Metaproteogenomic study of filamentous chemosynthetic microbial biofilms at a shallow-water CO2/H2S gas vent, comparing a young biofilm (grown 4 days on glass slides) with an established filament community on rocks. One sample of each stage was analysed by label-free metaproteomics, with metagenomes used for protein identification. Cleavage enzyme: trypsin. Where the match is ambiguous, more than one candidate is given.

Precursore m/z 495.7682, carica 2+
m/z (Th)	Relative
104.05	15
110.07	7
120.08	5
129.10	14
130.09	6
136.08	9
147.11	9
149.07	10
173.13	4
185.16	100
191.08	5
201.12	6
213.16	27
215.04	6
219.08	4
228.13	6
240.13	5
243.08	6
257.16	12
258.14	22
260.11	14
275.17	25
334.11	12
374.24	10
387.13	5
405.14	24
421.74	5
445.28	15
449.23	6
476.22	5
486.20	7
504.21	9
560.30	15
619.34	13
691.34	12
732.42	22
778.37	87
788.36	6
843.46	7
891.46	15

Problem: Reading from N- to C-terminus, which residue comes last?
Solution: Residue: lysine (K).

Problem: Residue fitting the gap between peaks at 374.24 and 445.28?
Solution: Gap: 71.04 | Match: alanine (A) | Residue mass: 71.04

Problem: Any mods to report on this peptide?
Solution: No, none.

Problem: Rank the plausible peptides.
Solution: VLSMDAVQK
Confidence in the match: 99%

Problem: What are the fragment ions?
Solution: 147.11 y1 | 275.17 y2 | 374.24 y3 | 445.28 y4 | 560.30 y5 | 691.34 y6 | 778.37 y7 | 891.46 y8 | 213.16 b2 | 129.10 y1-H2O | 130.09 y1-NH3 | 257.16 y2-H2O | 258.14 y2-NH3 | 185.16 a2 | 173.13 LS-CO internal | 191.08 SM-CO internal | 201.12 LS internal | 219.08 SM internal | 228.13 VQ internal | 334.11 SMD internal | 405.14 SMDA internal | 104.05 imm. M